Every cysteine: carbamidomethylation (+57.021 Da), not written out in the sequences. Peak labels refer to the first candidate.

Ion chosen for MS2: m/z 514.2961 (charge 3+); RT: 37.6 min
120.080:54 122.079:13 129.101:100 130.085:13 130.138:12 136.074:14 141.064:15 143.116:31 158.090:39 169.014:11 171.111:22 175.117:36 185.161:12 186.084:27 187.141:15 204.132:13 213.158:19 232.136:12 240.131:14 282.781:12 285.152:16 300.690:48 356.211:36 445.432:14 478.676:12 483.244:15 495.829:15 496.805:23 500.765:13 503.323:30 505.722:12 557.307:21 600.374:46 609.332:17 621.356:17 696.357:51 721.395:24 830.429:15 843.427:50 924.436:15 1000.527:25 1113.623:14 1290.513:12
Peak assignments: 175.117: y1 | 503.323: y4 | 600.374: y5 | 300.690: y5^2 | 830.429: y7 | 1000.527: y9 | 500.765: y9^2 | 1113.623: y10 | 557.307: y10^2 | 621.356: y11^2 | 721.395: y13^2 | 171.111: b2 | 158.090: y1-17 | 143.116: a2
Possible peptides:
1. VAEKLGLDDPSKLR | secure
Modifications: none; Theoretical neutral mass: 1539.8621 Da; Precursor error: +2.9 ppm; Explained intensity: 37%; Bonds covered: 9 of 13; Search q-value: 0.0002; Order not fixed by the main ion series: G6-L7, S11-L13

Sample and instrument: The sample originates from Arabidopsis thaliana. Digested with trypsin. The instrument was Orbitrap Exploris 480, and the fragmentation method was HCD.